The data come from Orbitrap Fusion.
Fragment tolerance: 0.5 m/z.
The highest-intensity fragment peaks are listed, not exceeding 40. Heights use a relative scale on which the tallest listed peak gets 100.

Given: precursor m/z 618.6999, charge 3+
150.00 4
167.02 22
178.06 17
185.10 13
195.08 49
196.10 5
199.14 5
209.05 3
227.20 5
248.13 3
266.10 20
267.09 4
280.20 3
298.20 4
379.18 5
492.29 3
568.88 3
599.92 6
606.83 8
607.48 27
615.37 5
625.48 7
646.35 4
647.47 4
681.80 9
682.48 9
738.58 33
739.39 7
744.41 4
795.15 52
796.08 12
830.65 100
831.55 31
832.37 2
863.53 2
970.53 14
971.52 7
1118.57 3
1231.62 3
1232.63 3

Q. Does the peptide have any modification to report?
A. Yes, namely a heavy SILAC label on R8 and a heavy SILAC label on R16.

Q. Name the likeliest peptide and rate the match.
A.
1. GHALLILR(+10)PEELGFLR(+10) (0.99)

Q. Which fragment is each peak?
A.
y14²⁺: 830.65
y13²⁺: 795.15
b2: 195.08
y12²⁺: 738.58
a2 or y1-H2O: 167.02
b3: 266.10
b2-NH3: 178.06
y8: 970.53
y1: 185.10
y11²⁺: 681.80
y8 M+1: 971.52
y10²⁺: 625.48
b4: 379.18
y5: 615.37
y2: 298.20
y6: 744.41
y9²⁺: 568.88
b3-H2O: 248.13
y9-H2O: 1118.57
b5: 492.29
y2-H2O: 280.20

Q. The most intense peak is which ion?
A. m/z 830.65, ion y14²⁺, the last 14 residues (ALLILRPEELGFLR), charge 2+.